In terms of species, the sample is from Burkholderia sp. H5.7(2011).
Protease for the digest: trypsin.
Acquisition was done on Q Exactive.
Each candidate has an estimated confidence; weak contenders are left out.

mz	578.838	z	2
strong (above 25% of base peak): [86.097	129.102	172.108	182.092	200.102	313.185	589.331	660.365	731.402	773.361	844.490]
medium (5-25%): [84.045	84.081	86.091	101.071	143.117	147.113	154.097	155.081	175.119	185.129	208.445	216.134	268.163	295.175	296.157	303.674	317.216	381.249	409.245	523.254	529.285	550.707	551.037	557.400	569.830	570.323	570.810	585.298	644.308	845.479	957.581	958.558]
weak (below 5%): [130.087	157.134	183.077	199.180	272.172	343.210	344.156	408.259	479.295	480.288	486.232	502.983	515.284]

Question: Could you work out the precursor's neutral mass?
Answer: Evaluating 2 × (m/z − 1.00728) gives 1155.661 Da.

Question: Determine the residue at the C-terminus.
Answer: Lysine, K.

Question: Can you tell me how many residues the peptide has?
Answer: Length: 12 residues.

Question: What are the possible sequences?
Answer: QAIIAAGSQAVK - 99%

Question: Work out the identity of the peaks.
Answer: y1 = 147.113; y3 = 317.216; y6 = 589.331; y7 = 660.365; y8 = 731.402; y9 = 844.490; y10 = 957.581; y10++ = 479.295; b2 = 200.102; b3 = 313.185; y1-H2O = 129.102; y1-NH3 = 130.087; y5-NH3 = 515.284; b2-H2O = 182.092; b2-NH3 = 183.077; b3-H2O = 295.175; b3-NH3 = 296.157; b4-H2O = 408.259; b4-NH3 = 409.245; b5-NH3 = 480.288; a1 = 101.071; a2 = 172.108; p-H2O++ = 569.830; p-NH3++ = 570.323; AI-CO internal = 157.134; AI internal = 185.129; AGSQ internal = 344.156; imm Q-NH3 = 84.045; imm K-NH3 = 84.081; imm L/I = 86.097